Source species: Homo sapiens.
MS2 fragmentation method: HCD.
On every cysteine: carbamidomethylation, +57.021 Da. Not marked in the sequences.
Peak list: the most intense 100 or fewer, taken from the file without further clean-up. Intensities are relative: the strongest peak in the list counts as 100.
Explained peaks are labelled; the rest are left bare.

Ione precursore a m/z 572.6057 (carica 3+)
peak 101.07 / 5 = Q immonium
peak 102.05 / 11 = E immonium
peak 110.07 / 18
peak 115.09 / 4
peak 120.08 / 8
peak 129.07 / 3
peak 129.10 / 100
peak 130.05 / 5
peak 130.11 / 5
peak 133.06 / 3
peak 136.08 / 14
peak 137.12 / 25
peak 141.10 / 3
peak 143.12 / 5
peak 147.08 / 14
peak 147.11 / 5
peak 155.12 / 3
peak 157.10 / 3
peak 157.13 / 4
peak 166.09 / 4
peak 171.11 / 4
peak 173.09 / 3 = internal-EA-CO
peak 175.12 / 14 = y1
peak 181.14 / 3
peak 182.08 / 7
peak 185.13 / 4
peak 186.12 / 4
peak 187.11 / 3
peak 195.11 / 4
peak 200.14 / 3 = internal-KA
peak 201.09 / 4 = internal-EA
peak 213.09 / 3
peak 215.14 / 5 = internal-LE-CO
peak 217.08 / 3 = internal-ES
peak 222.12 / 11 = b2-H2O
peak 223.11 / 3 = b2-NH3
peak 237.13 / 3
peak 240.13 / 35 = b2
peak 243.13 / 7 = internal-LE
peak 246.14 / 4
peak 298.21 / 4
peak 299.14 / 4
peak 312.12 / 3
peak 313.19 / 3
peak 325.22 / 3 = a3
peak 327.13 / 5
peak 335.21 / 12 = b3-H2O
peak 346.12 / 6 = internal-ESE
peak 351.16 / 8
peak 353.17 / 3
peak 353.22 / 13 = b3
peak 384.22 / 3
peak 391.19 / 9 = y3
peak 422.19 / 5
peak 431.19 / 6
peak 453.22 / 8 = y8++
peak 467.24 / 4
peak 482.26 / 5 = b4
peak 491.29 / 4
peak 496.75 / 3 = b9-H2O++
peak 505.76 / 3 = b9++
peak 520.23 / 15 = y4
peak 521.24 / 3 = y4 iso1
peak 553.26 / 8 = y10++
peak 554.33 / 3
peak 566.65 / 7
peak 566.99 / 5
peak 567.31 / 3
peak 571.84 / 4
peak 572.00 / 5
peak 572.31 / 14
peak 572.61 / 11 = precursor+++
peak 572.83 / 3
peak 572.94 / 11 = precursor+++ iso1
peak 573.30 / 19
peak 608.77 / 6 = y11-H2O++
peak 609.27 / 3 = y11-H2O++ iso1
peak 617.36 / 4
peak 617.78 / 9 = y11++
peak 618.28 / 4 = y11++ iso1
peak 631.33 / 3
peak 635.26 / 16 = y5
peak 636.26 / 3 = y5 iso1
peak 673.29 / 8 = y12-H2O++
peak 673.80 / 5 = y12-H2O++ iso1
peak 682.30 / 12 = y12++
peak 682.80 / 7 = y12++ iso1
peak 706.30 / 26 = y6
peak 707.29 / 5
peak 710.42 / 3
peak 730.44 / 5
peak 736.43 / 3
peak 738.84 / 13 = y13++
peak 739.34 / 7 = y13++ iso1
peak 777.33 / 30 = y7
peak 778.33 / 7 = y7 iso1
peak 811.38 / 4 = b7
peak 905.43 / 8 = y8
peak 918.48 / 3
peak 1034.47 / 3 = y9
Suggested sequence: (pyro)-QKLEEAEKAADESER, probability 0.99
Mods: cyclisation to pyroglutamate on the N-terminus
Calculated monoisotopic mass: 1714.8010 Da
Cleavages seen: 12 of 14
Neutral mass: 1714.795 Da
Order taken from the database: Q1-K2, S13-E14